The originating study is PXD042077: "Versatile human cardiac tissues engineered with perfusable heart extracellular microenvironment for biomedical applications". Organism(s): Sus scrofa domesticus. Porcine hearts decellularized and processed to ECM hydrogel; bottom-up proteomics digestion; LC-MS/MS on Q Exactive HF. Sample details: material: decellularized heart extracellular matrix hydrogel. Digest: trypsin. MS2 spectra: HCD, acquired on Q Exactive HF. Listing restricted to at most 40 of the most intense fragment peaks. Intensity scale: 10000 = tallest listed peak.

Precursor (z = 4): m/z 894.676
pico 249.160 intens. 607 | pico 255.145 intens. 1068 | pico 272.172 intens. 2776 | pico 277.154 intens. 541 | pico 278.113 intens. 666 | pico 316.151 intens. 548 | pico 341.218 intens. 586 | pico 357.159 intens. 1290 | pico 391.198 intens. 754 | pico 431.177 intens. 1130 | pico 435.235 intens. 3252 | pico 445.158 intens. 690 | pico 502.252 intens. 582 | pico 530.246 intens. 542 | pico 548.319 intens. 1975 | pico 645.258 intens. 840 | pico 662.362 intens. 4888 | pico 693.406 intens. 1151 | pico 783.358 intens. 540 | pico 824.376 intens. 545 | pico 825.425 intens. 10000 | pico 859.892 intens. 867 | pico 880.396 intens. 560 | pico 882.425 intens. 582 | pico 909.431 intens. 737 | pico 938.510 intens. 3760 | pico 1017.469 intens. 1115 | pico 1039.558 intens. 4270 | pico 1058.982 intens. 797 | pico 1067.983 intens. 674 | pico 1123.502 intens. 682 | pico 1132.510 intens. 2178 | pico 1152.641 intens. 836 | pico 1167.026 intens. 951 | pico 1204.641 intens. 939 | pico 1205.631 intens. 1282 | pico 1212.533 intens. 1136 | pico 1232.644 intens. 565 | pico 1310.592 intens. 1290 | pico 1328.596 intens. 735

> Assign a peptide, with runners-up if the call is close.
SLDDVDYKPWQYHAVTDTEC(cam)LTLYNIYPR (very strong, 99%)

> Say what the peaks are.
272.172 y2, 435.235 y3, 548.319 y4, 662.362 y5, 825.425 y6, 938.510 y7, 1039.558 y8, 1152.641 y9, 316.151 b3, 431.177 b4, 530.246 b5, 824.376 b13^2, 859.892 b14^2, 909.431 b15^2, 1017.469 b17^2, 1067.983 b18^2, 1132.510 b19^2, 1212.533 b20^2, 255.145 y2-NH3, 1058.982 b18-H2O^2, 1123.502 b19-H2O^2, 1310.592 b22-H2O^2, 502.252 a5, 249.160 internal-LY-CO, 277.154 internal-LY, 278.113 internal-YN, 391.198 internal-LYN, 445.158 internal-DDVD, 783.358 internal-PWQYHA